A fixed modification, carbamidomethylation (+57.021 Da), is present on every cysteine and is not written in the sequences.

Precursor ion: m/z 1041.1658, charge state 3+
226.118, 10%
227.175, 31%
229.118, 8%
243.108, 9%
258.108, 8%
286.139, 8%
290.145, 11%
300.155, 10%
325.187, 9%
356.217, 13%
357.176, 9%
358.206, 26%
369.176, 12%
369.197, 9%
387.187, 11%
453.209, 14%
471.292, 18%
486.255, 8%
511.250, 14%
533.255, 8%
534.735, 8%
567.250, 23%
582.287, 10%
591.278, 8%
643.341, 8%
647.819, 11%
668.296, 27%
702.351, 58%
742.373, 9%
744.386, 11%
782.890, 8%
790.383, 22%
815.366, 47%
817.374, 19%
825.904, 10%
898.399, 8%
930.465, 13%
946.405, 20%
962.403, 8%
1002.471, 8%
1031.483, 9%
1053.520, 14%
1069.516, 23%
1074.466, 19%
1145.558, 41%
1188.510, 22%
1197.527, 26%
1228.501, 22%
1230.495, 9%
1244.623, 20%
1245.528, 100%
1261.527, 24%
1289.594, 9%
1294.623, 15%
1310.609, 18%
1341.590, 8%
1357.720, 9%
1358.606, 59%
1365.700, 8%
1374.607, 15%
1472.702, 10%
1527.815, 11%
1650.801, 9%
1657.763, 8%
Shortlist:
1) LLEMNLM(+15.99)HAPQVADAILGNQMFTNYDR, 60%
2) LLEM(+15.99)NLMHAPQVADAILGNQMFTNYDR, 40%
Same sequence; the site is what is uncertain.
Species: Dicentrarchus labrax
Peak labels (best match):
226.118, 10% = int(PQ)
227.175, 31% = b2
229.118, 8% = ?
243.108, 9% = int(NQ)
258.108, 8% = int(ADA)
286.139, 8% = int(VAD)
290.145, 11% = y2
300.155, 10% = int(DAI)
325.187, 9% = int(PQV)
356.217, 13% = b3
357.176, 9% = int(VADA)
358.206, 26% = ?
369.176, 12% = ?
369.197, 9% = ?
387.187, 11% = ?
453.209, 14% = y3
471.292, 18% = ?
486.255, 8% = ?
511.250, 14% = int(PQVAD)
533.255, 8% = ?
534.735, 8% = ?
567.250, 23% = y4
582.287, 10% = int(PQVADA)
591.278, 8% = ?
643.341, 8% = ?
647.819, 11% = b11^2
668.296, 27% = y5
702.351, 58% = ?
742.373, 9% = ?
744.386, 11% = ?
782.890, 8% = ?
790.383, 22% = b14^2
815.366, 47% = y6
817.374, 19% = ?
825.904, 10% = b15^2
898.399, 8% = ?
930.465, 13% = b17-NH3^2
946.405, 20% = y7
962.403, 8% = ?
1002.471, 8% = ?
1031.483, 9% = ?
1053.520, 14% = ?
1069.516, 23% = b9
1074.466, 19% = y8
1145.558, 41% = b21-NH3^2
1188.510, 22% = y9
1197.527, 26% = ?
1228.501, 22% = y10-NH3
1230.495, 9% = ?
1244.623, 20% = ?
1245.528, 100% = y10
1261.527, 24% = ?
1289.594, 9% = ?
1294.623, 15% = b11
1310.609, 18% = ?
1341.590, 8% = y11-NH3
1357.720, 9% = ?
1358.606, 59% = y11
1365.700, 8% = ?
1374.607, 15% = ?
1472.702, 10% = ?
1527.815, 11% = ?
1650.801, 9% = b15
1657.763, 8% = y14

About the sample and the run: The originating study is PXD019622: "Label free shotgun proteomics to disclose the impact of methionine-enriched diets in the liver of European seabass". Organism of origin: Dicentrarchus labrax. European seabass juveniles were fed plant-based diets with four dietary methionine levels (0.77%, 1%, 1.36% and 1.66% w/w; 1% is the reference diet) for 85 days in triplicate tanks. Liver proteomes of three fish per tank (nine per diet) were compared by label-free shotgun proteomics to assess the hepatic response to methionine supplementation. Sample details: material: liver; time: 85 days of feeding. enzyme=trypsin. Data were collected on Q Exactive.